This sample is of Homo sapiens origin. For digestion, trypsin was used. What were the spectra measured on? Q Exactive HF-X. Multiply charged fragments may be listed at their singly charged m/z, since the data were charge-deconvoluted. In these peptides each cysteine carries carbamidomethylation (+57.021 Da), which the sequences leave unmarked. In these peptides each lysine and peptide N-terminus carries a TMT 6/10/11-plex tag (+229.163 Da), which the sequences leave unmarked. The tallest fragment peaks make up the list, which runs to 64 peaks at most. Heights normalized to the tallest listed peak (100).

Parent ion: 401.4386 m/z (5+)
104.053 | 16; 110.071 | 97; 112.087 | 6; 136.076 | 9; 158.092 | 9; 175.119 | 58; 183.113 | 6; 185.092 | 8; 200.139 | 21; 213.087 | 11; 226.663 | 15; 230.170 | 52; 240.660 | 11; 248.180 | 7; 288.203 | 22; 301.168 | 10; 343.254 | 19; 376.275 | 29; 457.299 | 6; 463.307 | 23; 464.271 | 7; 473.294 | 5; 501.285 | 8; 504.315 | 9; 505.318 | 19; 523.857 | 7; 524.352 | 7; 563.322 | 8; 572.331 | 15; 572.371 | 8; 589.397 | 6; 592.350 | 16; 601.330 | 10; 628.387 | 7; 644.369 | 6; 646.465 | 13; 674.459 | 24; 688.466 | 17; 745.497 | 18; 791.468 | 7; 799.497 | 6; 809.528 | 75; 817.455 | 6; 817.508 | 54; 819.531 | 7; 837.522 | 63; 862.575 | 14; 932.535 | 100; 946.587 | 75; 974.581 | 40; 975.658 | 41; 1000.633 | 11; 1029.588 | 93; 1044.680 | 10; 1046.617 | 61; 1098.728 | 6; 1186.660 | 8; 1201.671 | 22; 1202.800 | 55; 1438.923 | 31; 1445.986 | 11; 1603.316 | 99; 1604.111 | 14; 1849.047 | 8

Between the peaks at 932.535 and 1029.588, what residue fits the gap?
Measured gap 97.053 versus residue mass 97.053: a match to proline (P).

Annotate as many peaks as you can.
- 175.119: y_1 +R
- 589.397: y_3 +GK
- 688.466: y_4 +V
- 817.508: y_5 +E
- 932.535: y_6 +D
- 1029.588: y_7 +P
- 674.459: b_2 +SK
- 837.522: b_3 +Y
- 974.581: b_4 +H
- 1186.660: b_6 +PD
- 158.092: y_1-NH3
- 572.371: y_3-NH3
- 799.497: y_5-H2O
- 646.465: a_2
- 809.528: a_3
- 946.587: a_4
- 185.092: internal PD-CO
- 213.087: internal PD
- 110.071: imm H
- 112.087: imm R-NH3
- 136.076: imm Y
- 230.170: whole tag

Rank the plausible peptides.
SKYHPDEVGKR
Probability: 99%
Competing matches: none

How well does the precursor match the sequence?
Calc. m/z 401.4386, error -0.1 ppm.

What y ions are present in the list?
y1, y3, y4, y5, y6 and y7.

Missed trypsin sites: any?
missed=2; after K2 and K10.

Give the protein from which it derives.
Serrate RNA effector molecule homolog (SRRT, Q9BXP5), residues 199 to 209.